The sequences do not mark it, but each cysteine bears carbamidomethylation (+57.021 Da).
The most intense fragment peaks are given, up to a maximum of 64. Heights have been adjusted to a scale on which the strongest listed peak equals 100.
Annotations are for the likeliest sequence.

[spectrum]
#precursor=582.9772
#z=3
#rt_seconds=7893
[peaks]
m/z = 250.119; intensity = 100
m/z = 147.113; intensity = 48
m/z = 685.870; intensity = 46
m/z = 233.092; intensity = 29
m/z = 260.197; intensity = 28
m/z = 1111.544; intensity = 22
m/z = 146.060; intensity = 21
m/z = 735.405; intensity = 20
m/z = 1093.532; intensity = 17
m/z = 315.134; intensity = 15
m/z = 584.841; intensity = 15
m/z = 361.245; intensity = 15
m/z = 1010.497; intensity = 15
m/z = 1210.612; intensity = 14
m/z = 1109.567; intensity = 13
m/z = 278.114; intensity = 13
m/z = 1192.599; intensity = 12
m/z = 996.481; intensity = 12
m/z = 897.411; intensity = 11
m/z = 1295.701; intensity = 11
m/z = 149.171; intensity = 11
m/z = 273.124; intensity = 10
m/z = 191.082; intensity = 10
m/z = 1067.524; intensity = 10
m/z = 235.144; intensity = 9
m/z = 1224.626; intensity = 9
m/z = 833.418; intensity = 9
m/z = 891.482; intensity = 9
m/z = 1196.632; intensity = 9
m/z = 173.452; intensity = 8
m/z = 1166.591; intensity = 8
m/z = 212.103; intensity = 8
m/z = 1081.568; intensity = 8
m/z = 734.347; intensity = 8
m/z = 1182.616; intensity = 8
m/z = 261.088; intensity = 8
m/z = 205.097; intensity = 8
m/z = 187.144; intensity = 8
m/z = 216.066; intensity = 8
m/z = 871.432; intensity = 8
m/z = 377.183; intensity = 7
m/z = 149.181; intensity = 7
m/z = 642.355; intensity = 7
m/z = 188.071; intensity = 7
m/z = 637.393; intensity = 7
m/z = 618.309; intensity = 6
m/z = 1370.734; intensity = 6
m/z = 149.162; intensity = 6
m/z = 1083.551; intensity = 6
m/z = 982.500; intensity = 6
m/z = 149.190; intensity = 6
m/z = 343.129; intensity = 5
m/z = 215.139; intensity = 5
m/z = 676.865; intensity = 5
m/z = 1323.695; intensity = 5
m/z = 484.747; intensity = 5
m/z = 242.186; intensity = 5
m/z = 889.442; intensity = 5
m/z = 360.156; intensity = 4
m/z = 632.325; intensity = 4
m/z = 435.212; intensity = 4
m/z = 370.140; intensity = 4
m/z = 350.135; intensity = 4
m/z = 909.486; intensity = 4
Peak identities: 147.113 (y1 +K), 260.197 (y2 +L), 361.245 (y3 +T), 637.393 (y5 +YL), 584.841 (y9(2+)), 642.355 (y10(2+) +D), 1370.734 (y11 +S), 685.870 (y11(2+)), 735.405 (y12(2+) +V), 278.114 (b2 +NY), 377.183 (b3 +V), 242.186 (y2-H2O), 676.865 (y11-H2O(2+)), 261.088 (b2-NH3), 360.156 (b3-NH3), 250.119 (a2), 187.144 (internal LT-CO), 215.139 (internal LT), 350.135 (internal SDF)
Possible identities:
#1 NYVSDFIRDYLTLK 90%
Chemical formula: C81H123N19O24
Calculated monoisotopic mass: 1745.8988 Da
Cleavages seen: 8 of 13
Protein match: DUF4357 domain-containing protein (HMPREF0397_1328, D5RDP3)
Location: 256-269
Neutral mass: 1745.910 Da

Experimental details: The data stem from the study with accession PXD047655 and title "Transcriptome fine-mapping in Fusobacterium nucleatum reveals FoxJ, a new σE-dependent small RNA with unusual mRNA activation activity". The sample originates from Fusobacterium nucleatum subsp. nucleatum ATCC 23726. Conditions of this sample: strain: ATCC 23726; material: cells; genome: NZ_CP028109.1. The digest was prepared with trypsin. Precursors were fragmented using HCD; instrument: Orbitrap Fusion.